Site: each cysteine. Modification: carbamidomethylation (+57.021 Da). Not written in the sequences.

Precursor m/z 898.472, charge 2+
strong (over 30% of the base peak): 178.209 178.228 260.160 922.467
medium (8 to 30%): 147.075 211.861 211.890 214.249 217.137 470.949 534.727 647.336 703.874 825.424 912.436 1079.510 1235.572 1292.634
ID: DTILHDNLK(+114.04)QLMLQ (strong)
Mods: a diglycine remnant of ubiquitin on K9 | Elemental formula: C77H130N22O25S | Intensity explained: 29% | Protein match: Guanine nucleotide-binding protein subunit alpha-13 (GNA13, Q14344) | Location: 364-377 | Measured neutral mass: 1794.929 Da
What each peak is:
y1	147.075
y2	260.160
b13++	825.424
b8	922.467
b10	1292.634

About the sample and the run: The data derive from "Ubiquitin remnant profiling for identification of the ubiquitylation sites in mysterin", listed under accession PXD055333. Organism of origin: Homo sapiens. The sample: strain: HEK293T; material: cells; genotype: mysterin RZ finger mutant (H4509A) overexpression; extract: K-ε-GG ubiquitin remnant peptide enrichment. The proteins had been digested by trypsin. The peptide ions were fragmented by HCD; the mass spectrometer was Orbitrap Fusion Lumos.